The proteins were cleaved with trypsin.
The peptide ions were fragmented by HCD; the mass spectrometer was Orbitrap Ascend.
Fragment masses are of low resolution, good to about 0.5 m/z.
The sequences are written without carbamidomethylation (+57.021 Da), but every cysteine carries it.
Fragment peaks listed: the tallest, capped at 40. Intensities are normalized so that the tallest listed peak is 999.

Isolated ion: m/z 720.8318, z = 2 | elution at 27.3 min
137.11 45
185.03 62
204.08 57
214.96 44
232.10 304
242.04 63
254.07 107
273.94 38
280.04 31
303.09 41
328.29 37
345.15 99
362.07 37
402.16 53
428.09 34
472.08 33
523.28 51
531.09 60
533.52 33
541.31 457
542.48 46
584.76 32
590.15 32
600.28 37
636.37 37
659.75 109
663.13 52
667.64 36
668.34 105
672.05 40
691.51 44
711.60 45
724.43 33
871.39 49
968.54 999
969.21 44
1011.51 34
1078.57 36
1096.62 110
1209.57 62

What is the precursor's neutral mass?
1439.649 Da, i.e. (m/z − 1.00728) × 2.

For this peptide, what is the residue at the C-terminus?
R (arginine).

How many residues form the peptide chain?
Length: 12 residues.

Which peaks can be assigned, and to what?
185.03: y1, 541.31: y4, 871.39: y7, 968.54: y8, 1096.62: y9, 1209.57: y10, 232.10: b2, 345.15: b3, 523.28: y4-18, 1078.57: y9-18, 204.08: a2, 542.48: y4 isotope

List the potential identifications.
ACLQPSQDPQMR[Label:13C(6)15N(4)], probability 0.99

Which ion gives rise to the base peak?
The ion at m/z 968.54 is y8, corresponding to the last 8 residues (PSQDPQMR), charge 1+.